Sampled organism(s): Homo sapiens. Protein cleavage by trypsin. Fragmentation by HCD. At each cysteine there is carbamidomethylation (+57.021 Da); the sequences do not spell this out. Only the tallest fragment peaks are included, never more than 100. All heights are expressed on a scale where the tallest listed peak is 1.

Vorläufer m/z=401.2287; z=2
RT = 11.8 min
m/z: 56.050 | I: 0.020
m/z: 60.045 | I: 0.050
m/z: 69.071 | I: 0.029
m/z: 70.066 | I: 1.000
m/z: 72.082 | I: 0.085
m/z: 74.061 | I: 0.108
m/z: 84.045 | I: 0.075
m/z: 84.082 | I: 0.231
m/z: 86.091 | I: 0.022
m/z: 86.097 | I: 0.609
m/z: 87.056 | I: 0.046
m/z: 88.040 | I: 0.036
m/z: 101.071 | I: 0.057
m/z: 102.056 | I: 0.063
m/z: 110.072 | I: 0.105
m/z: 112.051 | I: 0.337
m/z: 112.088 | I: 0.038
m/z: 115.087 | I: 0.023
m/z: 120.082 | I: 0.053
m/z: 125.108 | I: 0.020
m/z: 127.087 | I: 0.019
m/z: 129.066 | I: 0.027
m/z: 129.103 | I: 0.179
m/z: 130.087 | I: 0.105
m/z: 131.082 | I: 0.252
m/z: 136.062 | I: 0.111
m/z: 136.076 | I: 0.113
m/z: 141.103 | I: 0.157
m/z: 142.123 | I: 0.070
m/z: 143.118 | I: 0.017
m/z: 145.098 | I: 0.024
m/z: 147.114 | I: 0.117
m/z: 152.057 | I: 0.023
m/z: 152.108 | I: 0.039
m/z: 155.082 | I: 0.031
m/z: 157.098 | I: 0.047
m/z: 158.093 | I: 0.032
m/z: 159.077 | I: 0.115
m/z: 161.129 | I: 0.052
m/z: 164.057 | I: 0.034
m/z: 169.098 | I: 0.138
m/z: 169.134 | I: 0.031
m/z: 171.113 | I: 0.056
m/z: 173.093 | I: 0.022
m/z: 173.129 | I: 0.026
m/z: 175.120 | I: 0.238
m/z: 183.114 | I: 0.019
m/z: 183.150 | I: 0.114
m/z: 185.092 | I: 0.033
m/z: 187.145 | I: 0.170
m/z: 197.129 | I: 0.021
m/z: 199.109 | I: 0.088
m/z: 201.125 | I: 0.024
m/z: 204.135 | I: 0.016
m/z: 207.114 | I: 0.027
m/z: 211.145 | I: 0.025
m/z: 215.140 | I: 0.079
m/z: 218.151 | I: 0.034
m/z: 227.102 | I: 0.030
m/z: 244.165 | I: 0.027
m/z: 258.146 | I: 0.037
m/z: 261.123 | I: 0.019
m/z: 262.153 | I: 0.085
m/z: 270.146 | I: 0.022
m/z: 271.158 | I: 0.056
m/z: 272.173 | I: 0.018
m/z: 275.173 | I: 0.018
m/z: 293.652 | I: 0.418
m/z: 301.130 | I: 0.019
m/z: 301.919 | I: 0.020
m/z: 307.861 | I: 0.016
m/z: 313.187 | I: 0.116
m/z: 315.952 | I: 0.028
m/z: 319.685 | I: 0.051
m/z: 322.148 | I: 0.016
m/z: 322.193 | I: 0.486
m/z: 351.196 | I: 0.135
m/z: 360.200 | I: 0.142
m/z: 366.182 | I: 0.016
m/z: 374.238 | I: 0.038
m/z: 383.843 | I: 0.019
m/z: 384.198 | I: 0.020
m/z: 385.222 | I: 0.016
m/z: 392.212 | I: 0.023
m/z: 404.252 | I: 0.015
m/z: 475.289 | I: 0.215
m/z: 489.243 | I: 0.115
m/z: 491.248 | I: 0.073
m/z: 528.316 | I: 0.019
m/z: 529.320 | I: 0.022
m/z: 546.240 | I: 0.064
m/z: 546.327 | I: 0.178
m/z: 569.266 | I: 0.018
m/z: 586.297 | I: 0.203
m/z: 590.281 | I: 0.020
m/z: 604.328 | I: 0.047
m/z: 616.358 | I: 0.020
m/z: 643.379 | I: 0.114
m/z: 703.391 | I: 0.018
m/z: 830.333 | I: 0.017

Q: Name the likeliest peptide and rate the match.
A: SAPAAEKK, confident

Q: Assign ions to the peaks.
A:
147.114 y1 +K
404.252 y3 +EK
475.289 y4 +A
546.327 y5 +A
643.379 y6 +P
322.193 y6++
159.077 b2 +SA
129.103 y1-H2O
130.087 y1-NH3
528.316 y5-H2O
313.187 y6-H2O++
60.045 a1
131.082 a2
70.066 imm. P
84.045 imm. E-H2O
84.082 imm. K-NH3
102.056 imm. E